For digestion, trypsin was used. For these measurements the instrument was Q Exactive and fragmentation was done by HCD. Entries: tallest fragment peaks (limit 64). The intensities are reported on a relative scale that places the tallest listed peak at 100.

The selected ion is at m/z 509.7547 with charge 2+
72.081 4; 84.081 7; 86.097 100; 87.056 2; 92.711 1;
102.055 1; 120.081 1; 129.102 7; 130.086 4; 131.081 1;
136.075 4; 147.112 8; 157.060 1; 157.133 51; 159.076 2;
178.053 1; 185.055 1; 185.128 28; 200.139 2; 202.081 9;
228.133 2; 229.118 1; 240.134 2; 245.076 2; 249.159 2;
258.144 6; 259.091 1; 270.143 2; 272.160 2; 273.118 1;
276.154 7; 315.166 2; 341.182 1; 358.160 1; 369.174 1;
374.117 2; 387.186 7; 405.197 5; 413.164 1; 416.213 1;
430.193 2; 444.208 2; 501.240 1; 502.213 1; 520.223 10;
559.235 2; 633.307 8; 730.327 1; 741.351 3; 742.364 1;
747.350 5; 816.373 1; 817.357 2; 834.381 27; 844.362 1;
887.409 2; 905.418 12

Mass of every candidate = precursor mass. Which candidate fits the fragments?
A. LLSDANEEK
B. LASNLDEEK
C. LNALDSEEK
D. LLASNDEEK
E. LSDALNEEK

B
A count of matched b and y ions gives 4 for A, 10 for B, 5 for C, 5 for D and 5 for E.

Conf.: secure, 99%
Ions assigned: Imm-L/I (86.097) | a(2) (157.133) | b(2) (185.128) | y(7) (834.381) | y(8) (905.418) | y(4) (520.223) | int(SN) (202.081) | y(1) (147.112) | y(5) (633.307) | Imm-K-17 (84.081) | y(3)-18 (387.186) | y(2) (276.154) | y(1)-18 (129.102) | y(2)-18 (258.144) | y(6) (747.350) | y(3) (405.197) | y(1)-17 (130.086) | y(8)-18 (887.409) | int(SNLD) (430.193) | Imm-N (87.056) | int(DEE) (374.117) | int(NL) (228.133) | y(7)-17 (817.357) | int(DE) (245.076) | y(8)-18(2+) (444.208) | b(3) (272.160) | int(AS) (159.076) | int(SNL) (315.166) | int(NL-28) (200.139) | y(6)-17 (730.327) | y(7)-18 (816.373) | int(ASN) (273.118) | int(LD) (229.118) | b(4)-17 (369.174) | y(4)-18 (502.213) | precursor-17(2+) (501.240) | int(AS-28) (131.081) | Imm-E (102.055) | int(EE) (259.091) | int(LDE) (358.160)